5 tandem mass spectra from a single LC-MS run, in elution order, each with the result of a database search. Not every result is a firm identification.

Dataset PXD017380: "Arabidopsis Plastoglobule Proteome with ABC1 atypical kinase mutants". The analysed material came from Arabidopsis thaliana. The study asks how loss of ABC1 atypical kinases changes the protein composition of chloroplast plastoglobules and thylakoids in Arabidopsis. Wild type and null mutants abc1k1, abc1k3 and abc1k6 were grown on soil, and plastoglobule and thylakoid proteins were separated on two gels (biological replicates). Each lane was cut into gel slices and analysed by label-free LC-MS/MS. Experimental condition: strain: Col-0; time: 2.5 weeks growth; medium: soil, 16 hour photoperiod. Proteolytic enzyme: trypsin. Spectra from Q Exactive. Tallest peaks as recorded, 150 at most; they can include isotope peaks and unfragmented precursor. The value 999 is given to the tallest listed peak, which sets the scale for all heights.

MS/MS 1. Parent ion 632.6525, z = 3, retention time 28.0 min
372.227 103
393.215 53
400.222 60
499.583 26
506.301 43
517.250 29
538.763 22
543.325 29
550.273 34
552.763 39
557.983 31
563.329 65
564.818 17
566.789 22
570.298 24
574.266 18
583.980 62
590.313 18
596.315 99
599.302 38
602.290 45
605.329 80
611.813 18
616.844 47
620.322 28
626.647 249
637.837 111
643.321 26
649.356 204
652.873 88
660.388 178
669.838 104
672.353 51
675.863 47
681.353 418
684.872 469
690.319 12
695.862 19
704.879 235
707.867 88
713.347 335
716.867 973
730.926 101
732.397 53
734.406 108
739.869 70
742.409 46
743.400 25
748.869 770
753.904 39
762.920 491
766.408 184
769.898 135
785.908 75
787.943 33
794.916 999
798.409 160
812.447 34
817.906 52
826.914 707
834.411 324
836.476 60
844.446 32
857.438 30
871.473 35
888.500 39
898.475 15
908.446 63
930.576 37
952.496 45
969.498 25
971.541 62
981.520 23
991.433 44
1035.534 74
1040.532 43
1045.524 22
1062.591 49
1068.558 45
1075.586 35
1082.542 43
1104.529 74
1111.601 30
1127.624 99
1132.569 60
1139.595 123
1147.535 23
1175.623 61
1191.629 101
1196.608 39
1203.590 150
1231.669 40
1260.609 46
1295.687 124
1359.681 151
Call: SGVGVASM[+31.9898]GVMRPELVM[+15.9949]K
Confidence in the match: 0.85
Other candidates: none of these 0.15
Modifications: dioxidation on M8 and oxidation on M17; Calculated mass: 1894.9315 Da; Bond coverage: 10 of 17
Annotated peaks: y3 = 393.215; y4 = 506.301; y6 = 732.397; y7 = 888.500; y10 = 1175.623; y11++ = 669.838; y12++ = 713.347; y13++ = 748.869; y14++ = 798.409; y15++ = 826.914; b5 = 400.222; y7-NH3 = 871.473; y11-CH4SO++ = 637.837; y12-CH4SO++ = 681.353; y13-CH4SO++ = 716.867; y13-H2O++ = 739.869; y14-CH4SO++ = 766.408; y15-CH4SO++ = 794.916; y15-H2O++ = 817.906; b12-NH3 = 1147.535; b12-NH3++ = 574.266; a5 = 372.227; prec-H2O+++ = 626.647

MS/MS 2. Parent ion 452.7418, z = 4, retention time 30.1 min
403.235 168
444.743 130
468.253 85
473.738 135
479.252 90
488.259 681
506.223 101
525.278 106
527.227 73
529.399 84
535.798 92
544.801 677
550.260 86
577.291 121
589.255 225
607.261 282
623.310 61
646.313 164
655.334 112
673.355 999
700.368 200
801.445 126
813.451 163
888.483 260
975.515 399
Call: YDLNTIISSKPK[+57.0215]DEK
Confidence in the match: 0.55
Other candidates: YDLNTIISSKPKDE[+57.0215]K 0.10; YDLNTIISSKPKD[+57.0215]EK 0.05; YDLNTIISSKPKDEK[+57.0215] 0.05; none of these 0.25
The fragments leave the site open.
Annotated peaks for the leading candidate: y5 = 673.355; y6 = 801.445; y7 = 888.483; y7++ = 444.743; y8 = 975.515; y8++ = 488.259; y9++ = 544.801; b4 = 506.223; y5-H2O = 655.334; y8-H2O++ = 479.252; y9-H2O++ = 535.798; y12-NH3++ = 700.368; b5-H2O = 589.255

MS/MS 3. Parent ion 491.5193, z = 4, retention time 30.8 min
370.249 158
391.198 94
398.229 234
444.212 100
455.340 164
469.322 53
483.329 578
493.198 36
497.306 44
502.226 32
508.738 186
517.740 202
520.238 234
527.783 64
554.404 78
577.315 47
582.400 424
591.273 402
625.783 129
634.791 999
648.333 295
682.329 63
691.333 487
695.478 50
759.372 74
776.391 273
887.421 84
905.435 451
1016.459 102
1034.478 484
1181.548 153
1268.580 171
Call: IK[+14.0157]NIVISFEEQKEESR
Confidence in the match: 0.85
Other candidates: none of these 0.15
Modifications: methylation on K2; Calculated mass: 1962.0422 Da; Bond coverage: 11 of 15
Annotated peaks: y3 = 391.198; y4 = 520.238; y5 = 648.333; y6 = 776.391; y7 = 905.435; y8 = 1034.478; y8++ = 517.740; y9 = 1181.548; y9++ = 591.273; y10 = 1268.580; y10++ = 634.791; y11++ = 691.333; b3 = 370.249; b4 = 483.329; b5 = 582.400; b6 = 695.478; y4-H2O = 502.226; y6-NH3 = 759.372; y7-H2O = 887.421; y7-H2O++ = 444.212; y8-H2O = 1016.459; y8-H2O++ = 508.738; y10-H2O++ = 625.783; y11-H2O++ = 682.329; a5 = 554.404; internal-SFEE = 493.198

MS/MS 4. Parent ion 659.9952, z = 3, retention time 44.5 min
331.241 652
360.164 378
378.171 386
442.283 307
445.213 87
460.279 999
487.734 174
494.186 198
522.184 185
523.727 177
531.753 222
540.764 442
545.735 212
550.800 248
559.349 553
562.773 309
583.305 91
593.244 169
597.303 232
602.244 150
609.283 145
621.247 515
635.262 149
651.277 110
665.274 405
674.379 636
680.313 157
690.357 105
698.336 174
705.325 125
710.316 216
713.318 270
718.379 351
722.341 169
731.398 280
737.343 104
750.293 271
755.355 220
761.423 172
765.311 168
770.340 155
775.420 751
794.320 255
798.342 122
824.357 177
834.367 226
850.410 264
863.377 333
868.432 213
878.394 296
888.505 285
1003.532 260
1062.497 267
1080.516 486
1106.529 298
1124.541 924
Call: FETLSYLPDLTDVELAK with an aluminium ion in place of three protons (+23.958 Da) (unlocalised)
Confidence in the match: 0.90
Annotated peaks: y3 = 331.241; y4 = 460.279; y5 = 559.349; y6 = 674.379; y7 = 775.420; y8 = 888.505; y9 = 1003.532; y10++ = 550.800; b5 = 602.244; b6 = 765.311; b7 = 878.394

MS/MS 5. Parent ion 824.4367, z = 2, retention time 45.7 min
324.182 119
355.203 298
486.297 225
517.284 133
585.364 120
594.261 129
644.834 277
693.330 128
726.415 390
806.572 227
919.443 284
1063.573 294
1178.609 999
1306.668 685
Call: ELVQDFW[+31.9898]LVIEPK
Confidence in the match: 0.40
Other candidates: none of these 0.60
Annotated peaks: y4 = 486.297; y5 = 585.364; y8 = 1063.573; y9 = 1178.609; y10 = 1306.668; y3-H2O = 355.203; y10-H2O++ = 644.834